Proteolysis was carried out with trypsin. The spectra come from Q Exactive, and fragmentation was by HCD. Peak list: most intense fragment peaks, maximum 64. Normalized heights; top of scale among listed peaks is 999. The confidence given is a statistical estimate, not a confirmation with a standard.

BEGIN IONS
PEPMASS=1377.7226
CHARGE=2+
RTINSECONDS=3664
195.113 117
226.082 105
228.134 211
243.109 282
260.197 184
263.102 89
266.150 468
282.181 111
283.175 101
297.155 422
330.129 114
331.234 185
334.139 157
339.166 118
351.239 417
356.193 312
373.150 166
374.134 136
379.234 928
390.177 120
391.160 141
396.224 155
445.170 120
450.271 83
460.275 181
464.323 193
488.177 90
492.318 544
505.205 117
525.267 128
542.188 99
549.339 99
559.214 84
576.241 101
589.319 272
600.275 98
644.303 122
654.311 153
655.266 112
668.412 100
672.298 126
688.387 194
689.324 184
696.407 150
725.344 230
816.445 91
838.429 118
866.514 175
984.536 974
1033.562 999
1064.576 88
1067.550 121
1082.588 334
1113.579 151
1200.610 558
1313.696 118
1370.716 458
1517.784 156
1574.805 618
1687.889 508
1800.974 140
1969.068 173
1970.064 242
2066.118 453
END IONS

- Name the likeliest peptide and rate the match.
  LNQFDAPPAILGFGISEPAQVEEAIK
ID confidence: near certain
Other possibilities: nothing close

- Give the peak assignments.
  195.113 internal PP, 228.134 b2, 243.109 internal NQ, 260.197 y2, 263.102 internal FD, 266.150 internal APP, 282.181 internal PAI, 297.155 internal PAQ, 330.129 internal EEA, 331.234 y3, 334.139 internal FDA, 339.166 b3-NH3, 356.193 b3, 379.234 internal PPAI, 390.177 internal NQF, 391.160 internal QFD, 396.224 internal PAQV, 460.275 y4, 492.318 internal PPAIL, 505.205 internal NQFD, 525.267 internal PAQVE, 549.339 internal PPAILG, 589.319 y5, 600.275 b5-H2O, 654.311 internal PAQVEE, 672.298 b6-NH3, 688.387 y6, 689.324 b6, 816.445 y7, 984.536 y9, 1033.562 y20++, 1067.550 b10, 1113.579 y10, 1200.610 y11, 1313.696 y12, 1370.716 y13, 1517.784 y14, 1574.805 y15, 1687.889 y16, 1800.974 y17, 1969.068 y19, 1970.064 y19 13C, 2066.118 y20

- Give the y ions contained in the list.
  y2, y3, y4, y5, y6, y7, y9, y10, y11, y12, y13, y14, y15, y16, y17, y19 and y20.

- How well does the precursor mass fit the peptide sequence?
  Referenced to the computed m/z of 1377.7211, the error is +1.1 ppm.